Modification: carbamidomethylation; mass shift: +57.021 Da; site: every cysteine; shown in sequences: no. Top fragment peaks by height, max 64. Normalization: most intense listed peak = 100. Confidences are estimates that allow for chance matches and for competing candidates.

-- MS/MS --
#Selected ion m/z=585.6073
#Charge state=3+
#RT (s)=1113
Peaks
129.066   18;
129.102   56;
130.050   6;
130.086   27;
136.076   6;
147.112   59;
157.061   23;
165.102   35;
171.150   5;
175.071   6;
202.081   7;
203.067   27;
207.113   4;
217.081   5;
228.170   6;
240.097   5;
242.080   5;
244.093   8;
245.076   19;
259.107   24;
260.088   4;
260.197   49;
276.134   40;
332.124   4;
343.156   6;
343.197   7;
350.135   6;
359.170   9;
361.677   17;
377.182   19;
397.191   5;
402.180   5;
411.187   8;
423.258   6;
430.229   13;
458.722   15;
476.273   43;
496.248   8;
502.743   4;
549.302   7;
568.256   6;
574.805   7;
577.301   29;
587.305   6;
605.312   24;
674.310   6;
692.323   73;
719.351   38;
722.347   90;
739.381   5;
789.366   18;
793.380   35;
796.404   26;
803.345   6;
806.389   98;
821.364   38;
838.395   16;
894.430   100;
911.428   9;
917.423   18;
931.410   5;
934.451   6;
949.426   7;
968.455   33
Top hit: KVDSFDEQSNESEIK (very high)
Chemical formula: C73H115N19O31
Explained intensity: 56%
Cleavages seen: 12 of 14
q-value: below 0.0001
Protein match: Tudor domain-containing protein (NEZAVI_LOCUS13113, A0A9P0HMD9)
Order not shown by the fragments: K1-V2, S12-E13
Interpreted peaks: 147.112 -> y1; 260.197 -> y2; 476.273 -> y4; 605.312 -> y5; 719.351 -> y6; 806.389 -> y7; 934.451 -> y8; 228.170 -> b2; 343.197 -> b3; 430.229 -> b4; 577.301 -> b5; 692.323 -> b6; 821.364 -> b7; 411.187 -> b7++; 949.426 -> b8; 129.102 -> y1-H2O; 130.086 -> y1-NH3; 587.305 -> y5-H2O; 789.366 -> y7-NH3; 917.423 -> y8-NH3; 458.722 -> y8-H2O++; 674.310 -> b6-H2O; 402.180 -> b7-H2O++; 931.410 -> b8-H2O; 549.302 -> a5; 175.071 -> int. DS-CO; 202.081 -> int. SN; 203.067 -> int. DS; 217.081 -> int. ES; 244.093 -> int. NE; 245.076 -> int. DE; 332.124 -> int. DSF-H2O; 350.135 -> int. DSF

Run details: Organism(s): Nezara viridula. Sample details: material: salivary glands; sex and stage: mature female; extract: soluble protein extract, trypsin digest. Proteolytic enzyme: trypsin. Data were collected on Q Exactive Plus.